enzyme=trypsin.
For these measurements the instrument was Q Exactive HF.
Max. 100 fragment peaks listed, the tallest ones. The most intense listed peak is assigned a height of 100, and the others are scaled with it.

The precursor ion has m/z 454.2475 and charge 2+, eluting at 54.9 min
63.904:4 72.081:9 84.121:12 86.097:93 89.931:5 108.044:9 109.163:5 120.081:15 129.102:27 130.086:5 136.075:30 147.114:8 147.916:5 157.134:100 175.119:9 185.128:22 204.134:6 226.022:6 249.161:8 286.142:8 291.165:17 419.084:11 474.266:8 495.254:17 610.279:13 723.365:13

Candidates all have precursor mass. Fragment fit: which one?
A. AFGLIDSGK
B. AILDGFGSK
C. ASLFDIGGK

Option B. The b and y ions that match come to 3 for A, 6 for B and 2 for C.

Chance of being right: 0.99
Matched peaks: 86.097 (L/I immonium), 120.081 (F immonium), 129.102 (y1-H2O), 130.086 (y1-NH3), 147.114 (y1), 157.134 (a2), 185.128 (b2), 286.142 (int. LDG), 291.165 (y3), 495.254 (y5), 610.279 (y6), 723.365 (y7)